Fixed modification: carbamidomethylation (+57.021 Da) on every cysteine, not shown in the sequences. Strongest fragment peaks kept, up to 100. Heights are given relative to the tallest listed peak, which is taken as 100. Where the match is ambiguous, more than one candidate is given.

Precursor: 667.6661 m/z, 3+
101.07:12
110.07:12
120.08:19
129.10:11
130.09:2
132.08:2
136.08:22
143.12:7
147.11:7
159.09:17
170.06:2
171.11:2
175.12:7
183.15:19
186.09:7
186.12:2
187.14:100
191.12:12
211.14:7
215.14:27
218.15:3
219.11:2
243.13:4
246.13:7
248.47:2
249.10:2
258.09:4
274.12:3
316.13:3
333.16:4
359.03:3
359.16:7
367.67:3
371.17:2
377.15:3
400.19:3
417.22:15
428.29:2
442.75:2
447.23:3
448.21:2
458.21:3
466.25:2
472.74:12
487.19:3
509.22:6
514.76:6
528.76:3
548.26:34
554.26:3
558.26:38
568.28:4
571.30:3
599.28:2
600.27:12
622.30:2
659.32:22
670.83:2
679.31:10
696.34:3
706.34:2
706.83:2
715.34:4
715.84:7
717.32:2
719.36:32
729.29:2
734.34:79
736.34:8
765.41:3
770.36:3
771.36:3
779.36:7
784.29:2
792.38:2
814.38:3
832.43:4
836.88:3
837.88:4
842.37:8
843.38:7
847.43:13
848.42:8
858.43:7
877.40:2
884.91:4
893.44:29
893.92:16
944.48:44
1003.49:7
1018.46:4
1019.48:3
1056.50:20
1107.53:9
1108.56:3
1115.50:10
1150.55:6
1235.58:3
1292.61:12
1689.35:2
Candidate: TLLDQHGQYPIWMNQR selected as M+1
Match confidence: 0.90
Also possible: nothing close
Mods: none | Organism: Homo sapiens | Measured neutral mass: 1999.976 Da (M+1 peak) | Residues the ladder does not order: T1-L2, N14-Q15
What each peak is:
mz,ion
101.07,imm. Q
110.07,imm. H
136.08,imm. Y
159.09,imm. W
175.12,y1
183.15,int(PI-CO)
186.09,int(GQ)
187.14,a2
211.14,int(PI)
215.14,b2
359.16,y5-NH3++
367.67,y5++
400.19,y3-NH3
417.22,y3
447.23,b8++
472.74,y7++
528.76,b9++
548.26,y4
554.26,y8++
568.28,b10-H2O++
571.30,b5
706.83,y11-NH3++
715.34,y11++
715.84,y11++ 13C
717.32,y5-NH3
734.34,y5
770.36,int(PIWMNQ)
771.36,int(PIWMNQ) 13C
779.36,y12++
792.38,b13++
836.88,y13++
847.43,y6
884.91,y14-NH3++
893.44,b8
944.48,y7
1056.50,b9
1107.53,y8
1235.58,y9
1292.61,y10

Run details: The sample was obtained from Homo sapiens. Sample conditions: material: UPS1 protein standard spike-in; dose: 600 fmol UPS1; method: Q Exactive shotgun LC-MS/MS. The protease used was trypsin. Ion dissociation was performed by HCD.